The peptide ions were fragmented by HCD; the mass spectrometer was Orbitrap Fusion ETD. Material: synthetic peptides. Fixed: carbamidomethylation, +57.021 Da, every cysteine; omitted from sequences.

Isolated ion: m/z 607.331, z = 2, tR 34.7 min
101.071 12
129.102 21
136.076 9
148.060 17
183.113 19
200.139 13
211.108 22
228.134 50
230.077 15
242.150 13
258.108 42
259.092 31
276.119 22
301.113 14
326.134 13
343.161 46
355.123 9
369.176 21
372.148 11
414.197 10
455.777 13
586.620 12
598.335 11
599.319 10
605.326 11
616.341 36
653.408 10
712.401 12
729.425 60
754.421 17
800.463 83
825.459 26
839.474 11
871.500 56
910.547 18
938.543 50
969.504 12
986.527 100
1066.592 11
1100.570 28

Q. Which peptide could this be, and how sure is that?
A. LNDAALRALQE (99%)

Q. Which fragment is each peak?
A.
  148.060 y1 +E
  276.119 y2 +Q
  616.341 y5 +RAL
  729.425 y6 +L
  800.463 y7 +A
  871.500 y8 +A
  986.527 y9 +D
  1100.570 y10 +N
  228.134 b2 +LN
  343.161 b3 +D
  414.197 b4 +A
  754.421 b7 +ALR
  825.459 b8 +A
  938.543 b9 +L
  1066.592 b10 +Q
  258.108 y2-H2O
  259.092 y2-NH3
  599.319 y5-NH3
  712.401 y6-NH3
  969.504 y9-NH3
  211.108 b2-NH3
  326.134 b3-NH3
  200.139 a2
  910.547 a9
  230.077 internal ND
  242.150 internal LQ
  301.113 internal NDA
  372.148 internal NDAA
  101.071 Imm-Q

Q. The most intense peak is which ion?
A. m/z 986.527 is identified as y9, representing the last 9 residues (DAALRALQE), charge 1+.

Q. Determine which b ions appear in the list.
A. b2, b3, b4, b7, b8, b9 and b10.

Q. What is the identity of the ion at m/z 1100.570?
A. m/z 1100.570 = y10; the last 10 residues (NDAALRALQE), charge 1+.

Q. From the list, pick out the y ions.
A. y1, y2, y5, y6, y7, y8, y9 and y10.